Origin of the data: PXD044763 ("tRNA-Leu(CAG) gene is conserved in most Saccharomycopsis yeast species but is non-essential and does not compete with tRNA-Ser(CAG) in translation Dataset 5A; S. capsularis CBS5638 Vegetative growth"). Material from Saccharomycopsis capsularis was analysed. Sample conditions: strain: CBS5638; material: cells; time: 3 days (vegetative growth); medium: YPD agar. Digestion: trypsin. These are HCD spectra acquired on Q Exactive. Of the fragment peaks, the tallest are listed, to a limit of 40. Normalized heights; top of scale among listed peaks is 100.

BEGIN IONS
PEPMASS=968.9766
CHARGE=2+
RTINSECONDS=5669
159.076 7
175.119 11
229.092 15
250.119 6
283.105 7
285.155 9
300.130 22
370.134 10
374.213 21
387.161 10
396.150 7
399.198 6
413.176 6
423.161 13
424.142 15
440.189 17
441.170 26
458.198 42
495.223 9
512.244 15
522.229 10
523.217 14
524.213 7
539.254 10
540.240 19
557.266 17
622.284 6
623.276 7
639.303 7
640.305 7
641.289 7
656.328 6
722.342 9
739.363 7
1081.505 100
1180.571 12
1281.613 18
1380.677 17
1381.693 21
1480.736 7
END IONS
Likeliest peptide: SANNAVVTVPAYFNDAQR (prob. 99%)
Modified residues: none
Theoretical neutral mass: 1935.9439 Da
Precursor error: -2.7 ppm
Bonds covered: 9 of 17
Observed mass: 1935.939 Da
Order not fixed by the main ion series: S1-A2, P10-D15, A16-Q17
Annotated peaks:
159.076	b2
175.119	y1
229.092	internal-NN
285.155	internal-NAV
300.130	internal-ANN
370.134	b4-NH3
374.213	y3
387.161	b4
399.198	internal-NNAV
440.189	b5-H2O
441.170	b5-NH3
458.198	b5
539.254	b6-H2O
540.240	b6-NH3
557.266	b6
639.303	b7-NH3
656.328	b7
739.363	b8-H2O
1081.505	y9
1180.571	y10
1281.613	y11
1380.677	y12